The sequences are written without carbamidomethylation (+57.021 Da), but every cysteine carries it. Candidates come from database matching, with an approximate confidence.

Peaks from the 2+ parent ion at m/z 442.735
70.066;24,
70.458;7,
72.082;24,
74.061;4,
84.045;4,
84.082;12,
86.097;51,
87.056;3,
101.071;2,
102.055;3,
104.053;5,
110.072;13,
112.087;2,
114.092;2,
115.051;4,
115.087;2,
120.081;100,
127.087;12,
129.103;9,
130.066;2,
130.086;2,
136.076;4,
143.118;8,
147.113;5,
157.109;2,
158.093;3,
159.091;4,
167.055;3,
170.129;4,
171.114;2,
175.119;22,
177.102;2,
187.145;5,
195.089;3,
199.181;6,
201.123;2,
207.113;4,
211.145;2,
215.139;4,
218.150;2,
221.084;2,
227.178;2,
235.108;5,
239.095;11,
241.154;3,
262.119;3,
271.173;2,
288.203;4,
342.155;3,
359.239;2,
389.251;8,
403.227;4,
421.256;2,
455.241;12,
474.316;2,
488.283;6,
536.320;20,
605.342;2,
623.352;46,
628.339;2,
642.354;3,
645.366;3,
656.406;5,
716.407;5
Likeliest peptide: GGFSFTLR
Chance of being right: 0.99
Other candidates: -
Explained intensity: 55%
Cleavages seen: 6 of 7
Marked peaks: 74.061 imm. T; 86.097 imm. L/I; 87.056 a2; 112.087 imm. R-NH3; 115.051 b2; 120.081 imm. F; 157.109 y1-H2O; 158.093 y1-NH3; 175.119 y1; 187.145 TL-CO internal; 207.113 FS-CO internal; 215.139 TL internal; 235.108 FS internal; 262.119 b3; 288.203 y2; 389.251 y3; 536.320 y4; 605.342 y5-H2O; 623.352 y5

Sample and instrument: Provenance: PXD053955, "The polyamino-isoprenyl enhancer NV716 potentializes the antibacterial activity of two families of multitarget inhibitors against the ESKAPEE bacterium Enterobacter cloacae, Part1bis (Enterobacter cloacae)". Taxon: Enterobacter cloacae. Conditions of this sample: strain: ATCC 23355; material: cell lysate; extract: streptavidin enrichment of click-labelled proteins. Proteolysis was carried out with trypsin. Instrument | Q Exactive Plus. Note that fragments of known charge are reported as if singly charged.